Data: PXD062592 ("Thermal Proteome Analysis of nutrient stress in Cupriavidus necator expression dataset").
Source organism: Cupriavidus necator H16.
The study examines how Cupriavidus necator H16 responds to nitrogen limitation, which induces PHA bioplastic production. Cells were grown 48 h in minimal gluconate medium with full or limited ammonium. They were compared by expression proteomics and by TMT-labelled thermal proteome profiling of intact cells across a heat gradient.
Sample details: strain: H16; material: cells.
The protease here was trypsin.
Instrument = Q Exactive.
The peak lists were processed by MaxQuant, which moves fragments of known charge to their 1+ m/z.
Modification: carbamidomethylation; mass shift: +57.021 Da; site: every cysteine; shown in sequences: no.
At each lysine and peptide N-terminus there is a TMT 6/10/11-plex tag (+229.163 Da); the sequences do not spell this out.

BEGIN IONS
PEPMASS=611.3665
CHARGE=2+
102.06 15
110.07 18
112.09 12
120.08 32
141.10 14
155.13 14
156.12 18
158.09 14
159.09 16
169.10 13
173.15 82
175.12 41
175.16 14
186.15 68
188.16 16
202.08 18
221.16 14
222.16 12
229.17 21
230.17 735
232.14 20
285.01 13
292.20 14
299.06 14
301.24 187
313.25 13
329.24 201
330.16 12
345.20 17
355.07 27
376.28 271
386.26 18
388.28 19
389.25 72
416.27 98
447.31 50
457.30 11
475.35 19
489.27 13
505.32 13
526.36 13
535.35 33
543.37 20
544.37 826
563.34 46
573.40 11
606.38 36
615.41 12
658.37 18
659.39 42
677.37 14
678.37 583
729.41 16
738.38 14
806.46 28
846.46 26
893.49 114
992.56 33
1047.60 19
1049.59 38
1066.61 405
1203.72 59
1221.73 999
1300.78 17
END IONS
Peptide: VSFDPAK
Probability: 99%
Alternatives: none in contention
Modified residues: only the fixed ones; Formula: C51[13C]8H94N10[15N]2O15; Theoretical neutral mass: 1220.7171 Da; Mass error: +1.1 ppm; Backbone bonds with an ion: 6 of 6; Protein match: Polyisoprenoid-binding protein (H16_A3122, Q0K724); Position in protein: 59-65; Species: Cupriavidus necator; Cleavage: one end was not made by the enzyme; Order taken from the database: none
Annotation:
F immonium	120.08
int(PA-CO)	141.10
int(PA)	169.10
cleaved tag	230.17
a(1)	301.24
b(1)	329.24
y(1)	376.28
a(2)	388.28
b(2)	416.27
y(2)	447.31
y(3)-H2O	526.36
a(3)	535.35
y(3)	544.37
b(3)	563.34
y(4)	659.39
b(4)	678.37
y(5)	806.46
b(6)	846.46
y(6)	893.49
p	1221.73